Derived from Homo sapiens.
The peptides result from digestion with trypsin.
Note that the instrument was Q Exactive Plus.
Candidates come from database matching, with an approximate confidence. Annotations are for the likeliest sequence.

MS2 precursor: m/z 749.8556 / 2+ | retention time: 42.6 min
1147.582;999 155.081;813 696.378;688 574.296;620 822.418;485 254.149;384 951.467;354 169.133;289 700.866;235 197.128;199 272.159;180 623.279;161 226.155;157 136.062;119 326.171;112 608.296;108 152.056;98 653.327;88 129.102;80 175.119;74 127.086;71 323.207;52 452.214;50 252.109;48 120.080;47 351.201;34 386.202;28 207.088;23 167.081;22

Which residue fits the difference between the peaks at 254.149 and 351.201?
Gap 97.052: proline (P), residue mass 97.053.

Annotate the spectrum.
y3+ +PGV (272.159) | y4+ +N (386.202) | y7+ +PGR (696.378) | y12++ (623.279) | b2+ +PG (155.081) | b3+ +V (254.149) | b4+ +P (351.201) | y9-H3PO4+ (822.418) | y10-H3PO4+ (951.467) | y12-H3PO4+ (1147.582) | y12-H3PO4++ (574.296) | a2+ (127.086) | a3+ (226.155) | a4+ (323.207) | prec-H3PO4++ (700.866) | internal-VP-CO (169.133) | internal-VP (197.128) | internal-PVE (326.171)

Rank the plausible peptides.
  PGVPVEGS[Phospho]PGRNPGV - 99%

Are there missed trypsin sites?
1 in total, after R11.

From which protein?
Metal transporter CNNM3 (CNNM3, Q8NE01), residues 693 to 707.